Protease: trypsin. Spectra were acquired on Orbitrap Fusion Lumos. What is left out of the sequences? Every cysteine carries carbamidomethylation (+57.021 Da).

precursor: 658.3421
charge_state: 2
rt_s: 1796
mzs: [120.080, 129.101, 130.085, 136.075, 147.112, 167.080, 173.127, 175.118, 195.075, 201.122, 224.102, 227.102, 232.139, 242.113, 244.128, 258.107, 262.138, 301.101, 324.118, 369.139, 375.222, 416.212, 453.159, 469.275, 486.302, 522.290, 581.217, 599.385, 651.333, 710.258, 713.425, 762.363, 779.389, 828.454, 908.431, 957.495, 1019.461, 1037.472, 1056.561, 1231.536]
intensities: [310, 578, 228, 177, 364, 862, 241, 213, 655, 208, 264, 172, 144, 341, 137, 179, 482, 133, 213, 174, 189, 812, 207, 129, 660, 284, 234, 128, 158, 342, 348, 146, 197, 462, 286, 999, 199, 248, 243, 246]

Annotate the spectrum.
175.118 [y1], 486.302 [y4], 599.385 [y5], 713.425 [y6], 828.454 [y7], 957.495 [y8], 1056.561 [y9], 469.275 [y4-NH3], 242.113 [b3-H2O]

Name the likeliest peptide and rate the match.
GTTVEDNLPITR
Certainty: 99%

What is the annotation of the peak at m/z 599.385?
It is y5 at m/z 599.385: the last 5 residues (LPITR), charge 1+.

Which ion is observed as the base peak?
The identity of the m/z 957.495 peak is y8: the last 8 residues (EDNLPITR), charge 1+.

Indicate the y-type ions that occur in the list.
y1, y4, y5, y6, y7, y8 and y9.